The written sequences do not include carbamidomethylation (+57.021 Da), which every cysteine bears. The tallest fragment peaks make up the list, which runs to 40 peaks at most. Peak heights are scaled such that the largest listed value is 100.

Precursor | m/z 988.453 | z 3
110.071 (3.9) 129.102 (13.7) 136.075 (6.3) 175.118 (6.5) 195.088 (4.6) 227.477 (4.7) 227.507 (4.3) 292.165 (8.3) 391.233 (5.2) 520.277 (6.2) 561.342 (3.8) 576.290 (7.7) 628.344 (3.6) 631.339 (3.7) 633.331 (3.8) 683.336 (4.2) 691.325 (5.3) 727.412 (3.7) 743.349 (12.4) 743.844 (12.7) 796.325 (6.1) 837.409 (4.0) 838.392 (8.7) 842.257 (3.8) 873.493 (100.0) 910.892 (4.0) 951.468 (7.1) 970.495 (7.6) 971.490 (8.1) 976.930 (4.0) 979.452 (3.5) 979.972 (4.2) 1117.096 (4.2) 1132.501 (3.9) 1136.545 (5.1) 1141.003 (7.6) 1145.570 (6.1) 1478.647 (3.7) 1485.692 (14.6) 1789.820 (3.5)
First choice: YKVEYPTMYSTDPENGHIFN(deam)CIQR
How sure: probable, 90%
Modifications: deamidation on N20
Molecular formula: C131H191N33O42S2
Theoretical neutral mass: 2962.3266 Da
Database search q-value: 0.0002
Residues the ladder does not order: Y1-K2, P6-D12, P13-H17, C21-Q23
Peak identities: imm H (110.071) | imm Y (136.075) | y1 (175.118) | b2 (292.165) | b3 (391.233) | b4 (520.277) | y4 (576.290) | b5 (683.336) | y5 (691.325) | y12 2+ (743.349) | y6 (838.392) | y7 (951.468) | y19-NH3 2+ (1132.501) | y19 2+ (1141.003) | b12 (1478.647) | y12 (1485.692)

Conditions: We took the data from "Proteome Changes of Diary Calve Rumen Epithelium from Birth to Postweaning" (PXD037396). This sample is of Bos taurus origin. The sample was digested using trypsin. Spectra were acquired by HCD fragmentation; the instrument was Q Exactive HF.